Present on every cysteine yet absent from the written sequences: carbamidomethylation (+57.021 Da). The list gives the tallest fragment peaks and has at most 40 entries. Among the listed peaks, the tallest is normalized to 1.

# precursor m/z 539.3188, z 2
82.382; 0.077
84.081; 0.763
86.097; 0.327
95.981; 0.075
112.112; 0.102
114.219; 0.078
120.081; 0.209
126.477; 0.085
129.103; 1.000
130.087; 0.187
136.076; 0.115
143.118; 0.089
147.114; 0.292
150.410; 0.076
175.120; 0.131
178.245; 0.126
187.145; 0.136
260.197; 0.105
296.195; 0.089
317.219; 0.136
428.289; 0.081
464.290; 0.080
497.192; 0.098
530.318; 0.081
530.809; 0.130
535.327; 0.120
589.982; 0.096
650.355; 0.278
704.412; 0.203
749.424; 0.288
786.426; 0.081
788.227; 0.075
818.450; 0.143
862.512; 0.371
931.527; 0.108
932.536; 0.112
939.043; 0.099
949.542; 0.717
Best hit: KSLVDAFGLK
Est. probability: 99%
PTMs: none
Formula: C50H84N12O14
Calculated mass: 1076.6230 Da
Mass error: +0.0 ppm
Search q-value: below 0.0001
Measured neutral mass: 1076.623 Da
Residues whose order the peaks leave open: none
Fragment annotation: 84.081 immonium K-NH3 | 86.097 immonium L/I | 120.081 immonium F | 129.103 y1-H2O | 130.087 y1-NH3 | 147.114 y1 | 260.197 y2 | 317.219 y3 | 428.289 b4 | 464.290 y4 | 530.318 precursor-H2O^2 | 530.809 precursor-NH3^2 | 535.327 y5 | 650.355 y6 | 749.424 y7 | 818.450 b8 | 862.512 y8 | 931.527 b9 | 932.536 b9+i | 949.542 y9

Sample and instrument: Sample source (organism): Prevotella intermedia ATCC 25611 = DSM 20706. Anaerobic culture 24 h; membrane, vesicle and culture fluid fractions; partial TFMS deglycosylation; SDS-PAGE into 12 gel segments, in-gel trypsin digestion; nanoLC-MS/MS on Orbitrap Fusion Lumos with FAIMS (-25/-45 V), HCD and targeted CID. Sample conditions: strain: ATCC 25611; medium: brain-heart infusion and tryptic soy broth with hemin, vitamin K and cysteine; time: 24 h growth. Digested with trypsin. Run on Orbitrap Fusion Lumos.